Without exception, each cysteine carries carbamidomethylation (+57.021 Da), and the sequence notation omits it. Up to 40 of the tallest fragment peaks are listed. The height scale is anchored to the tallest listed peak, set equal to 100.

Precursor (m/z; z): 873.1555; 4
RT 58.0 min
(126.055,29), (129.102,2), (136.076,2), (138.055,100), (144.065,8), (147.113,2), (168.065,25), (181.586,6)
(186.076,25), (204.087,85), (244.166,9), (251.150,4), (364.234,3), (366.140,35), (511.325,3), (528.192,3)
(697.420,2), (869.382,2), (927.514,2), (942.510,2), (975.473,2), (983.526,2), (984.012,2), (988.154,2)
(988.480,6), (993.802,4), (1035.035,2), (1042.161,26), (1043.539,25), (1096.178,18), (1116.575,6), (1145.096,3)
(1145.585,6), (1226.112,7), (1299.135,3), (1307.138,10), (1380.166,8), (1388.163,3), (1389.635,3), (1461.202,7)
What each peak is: 147.113 [y1] | 244.166 [y2] | 511.325 [y5] | 697.420 [y7] | 927.514 [y9] | 251.150 [b2] | 364.234 [b3] | 129.102 [y1-H2O] | 138.055 [ox HexNAc fragment] | 144.065 [ox HexNAc fragment] | 168.065 [ox HexNAc-2H2O] | 186.076 [ox HexNAc-H2O] | 204.087 [ox HexNAc] | 366.140 [ox HexHexNAc] | 528.192 [ox Hex2HexNAc] | 1116.575 [Y1+Fuc++] | 1145.096 [Y2++] | 1226.112 [Y3++] | 1307.138 [Y4++] | 1388.163 [Y5++]
Peptide call: LHINHNN[Glycan:HexNAc4Hex4Fuc1]LTESVGPLPK (confidence 0.90)
Mods: an N-glycan of composition HexNAc4Hex4Fuc1 on N7
Molecular formula: C145H237N29O69
Monoisotopic mass: 3488.5928 Da
Matched intensity: 68%
Backbone bonds with an ion: 7 of 16
Organism: Homo sapiens
Neutral mass: 3488.593 Da

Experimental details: This sample is of Homo sapiens origin. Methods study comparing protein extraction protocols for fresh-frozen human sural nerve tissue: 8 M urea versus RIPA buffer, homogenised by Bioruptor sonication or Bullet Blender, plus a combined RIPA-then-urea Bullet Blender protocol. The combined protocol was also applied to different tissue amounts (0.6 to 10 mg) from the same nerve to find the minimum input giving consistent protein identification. Experimental condition: material: sural nerve tissue, fresh frozen; extract: RIPA buffer then 8 M urea, Bullet Blender; dose: 4700 µg tissue. The digestion used trypsin. Instrument used: Orbitrap Eclipse. Fragmentation used: HCD.